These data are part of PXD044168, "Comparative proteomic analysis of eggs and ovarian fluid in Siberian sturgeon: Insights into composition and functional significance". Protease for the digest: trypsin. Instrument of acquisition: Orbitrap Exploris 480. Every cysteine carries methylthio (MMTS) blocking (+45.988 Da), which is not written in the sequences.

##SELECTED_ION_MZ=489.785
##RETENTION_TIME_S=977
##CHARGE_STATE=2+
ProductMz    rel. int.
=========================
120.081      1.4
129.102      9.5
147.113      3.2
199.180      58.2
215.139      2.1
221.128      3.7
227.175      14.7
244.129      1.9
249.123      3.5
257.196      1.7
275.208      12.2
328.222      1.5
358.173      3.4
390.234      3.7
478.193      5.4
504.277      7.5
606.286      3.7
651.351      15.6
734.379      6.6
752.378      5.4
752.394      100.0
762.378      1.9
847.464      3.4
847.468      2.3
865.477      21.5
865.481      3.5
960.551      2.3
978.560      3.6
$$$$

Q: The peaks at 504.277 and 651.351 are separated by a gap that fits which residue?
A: Peak-to-peak difference 147.074; matches phenylalanine (F), residue mass 147.068.

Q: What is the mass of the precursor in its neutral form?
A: 977.555 Da; that is (m/z − 1.00728) times 2.

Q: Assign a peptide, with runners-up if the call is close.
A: IITFNDKK
Assignment confidence: near certain, 99%
Close rivals: n/a

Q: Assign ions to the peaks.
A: y(6) = 752.394 | a(2) = 199.180 | y(7) = 865.477 | y(5) = 651.351 | b(2) = 227.175 | y(2) = 275.208 | y(1)-H2O = 129.102 | y(4) = 504.277 | y(6)-H2O = 734.379 | TFND internal = 478.193 | y(3) = 390.234 | TF-CO internal = 221.128 | precursor = 978.560 | TF internal = 249.123 | NDK internal = 358.173 | y(1) = 147.113 | y(7)-H2O = 847.468 | IT internal = 215.139 | y(4)-NH3²⁺ = 244.129 | y(2)-H2O = 257.196 | b(3) = 328.222 | imm(F) = 120.081

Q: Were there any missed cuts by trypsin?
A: 1 missed, following K7.